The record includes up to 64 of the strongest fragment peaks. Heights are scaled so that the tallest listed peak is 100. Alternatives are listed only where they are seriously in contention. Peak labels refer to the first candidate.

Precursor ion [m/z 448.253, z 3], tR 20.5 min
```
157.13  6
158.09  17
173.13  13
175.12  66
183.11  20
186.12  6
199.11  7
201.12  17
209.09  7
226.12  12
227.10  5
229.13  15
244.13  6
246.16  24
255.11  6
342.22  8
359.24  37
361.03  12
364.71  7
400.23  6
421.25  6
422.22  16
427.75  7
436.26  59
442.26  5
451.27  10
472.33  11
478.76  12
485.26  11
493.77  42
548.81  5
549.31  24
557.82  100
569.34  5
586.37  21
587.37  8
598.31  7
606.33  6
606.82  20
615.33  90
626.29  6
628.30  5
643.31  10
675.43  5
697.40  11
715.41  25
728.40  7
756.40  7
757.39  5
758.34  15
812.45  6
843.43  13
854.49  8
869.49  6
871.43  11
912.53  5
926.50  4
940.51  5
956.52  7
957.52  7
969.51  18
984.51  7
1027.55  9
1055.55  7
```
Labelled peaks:
  158.09 y1-NH3+
  175.12 y1+
  201.12 a2+
  229.13 y2-NH3+
  244.13 DK internal
  246.16 y2+
  342.22 y3-NH3+
  359.24 y3+
  400.23 KDR internal
  427.75 y7-NH3++
  436.26 y7++
  472.33 y4+
  485.26 y8-NH3++
  493.77 y8++
  548.81 y9-H2O++
  549.31 b9++
  557.82 y9++
  569.34 y5-NH3+
  586.37 y5+
  606.33 y10-H2O++
  606.82 y10-NH3++
  615.33 y10++
  697.40 y6-H2O+
  715.41 y6+
  757.39 b6+
  843.43 a7+
  854.49 y7-NH3+
  871.43 b7+
  956.52 a8+
  957.52 a8+ isotope
  969.51 y8-NH3+
  984.51 b8+
Possible identities:
- LDKDRENILAR (near certain)
PTMs: none
Molecular formula: C56H99N19O19
Calculated monoisotopic mass: 1341.7365 Da
Intensity explained: 73%
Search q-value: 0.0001
Source protein: KOW domain-containing protein (MMYC01_202025, A0A175WEX7)
Neutral mass: 1341.737 Da
Residues the ladder does not order: none

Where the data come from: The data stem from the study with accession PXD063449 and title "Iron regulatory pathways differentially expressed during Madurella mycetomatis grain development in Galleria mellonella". The biological material was derived from Madurella mycetomatis. Digestion enzyme: trypsin. The measurements used Q Exactive as the mass spectrometer and HCD for fragmentation.